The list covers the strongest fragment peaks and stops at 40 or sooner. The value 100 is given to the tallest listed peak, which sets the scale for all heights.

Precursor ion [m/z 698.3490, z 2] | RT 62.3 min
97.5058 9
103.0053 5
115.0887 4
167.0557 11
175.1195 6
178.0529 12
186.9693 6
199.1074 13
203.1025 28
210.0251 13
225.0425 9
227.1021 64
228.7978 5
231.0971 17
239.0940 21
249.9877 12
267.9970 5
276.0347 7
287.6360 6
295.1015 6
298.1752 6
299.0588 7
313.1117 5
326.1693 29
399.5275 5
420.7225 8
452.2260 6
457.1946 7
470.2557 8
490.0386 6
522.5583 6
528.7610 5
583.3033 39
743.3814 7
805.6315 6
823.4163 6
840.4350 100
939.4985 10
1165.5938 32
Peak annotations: {"y1 +R": 175.1195, "y3 +YN": 452.2260, "y5 +YK": 743.3814, "y6 +P": 840.4350, "y6^2": 420.7225, "y7 +V": 939.4985, "y7^2": 470.2557, "y9 +PE": 1165.5938, "y9^2": 583.3033, "b2 +TE": 231.0971, "b4 +PE": 457.1946, "y6-NH3": 823.4163, "a2": 203.1025, "internal EP-CO": 199.1074, "internal EP": 227.1021, "internal PEV": 326.1693}
Ranked matches:
- TEPEVPYKYNR, 0.99
Mods: none | Calculated mass: 1394.6830 Da | Error: +0.3 ppm | Intensity explained: 68% | Cleavages seen: 6 of 10 | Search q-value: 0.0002 | Neutral mass: 1394.683 Da | Stretches of unproven order: T1-E2, P3-E4, Y7-K8, Y9-N10

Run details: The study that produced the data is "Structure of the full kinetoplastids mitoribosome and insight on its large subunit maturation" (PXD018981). Species in the dataset: Leishmania tarentolae and Trypanosoma cruzi cruzi. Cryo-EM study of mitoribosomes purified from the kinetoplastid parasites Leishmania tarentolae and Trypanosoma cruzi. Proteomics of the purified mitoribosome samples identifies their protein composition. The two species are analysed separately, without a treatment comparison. Proteolysis: trypsin. The peptides were measured on Q Exactive.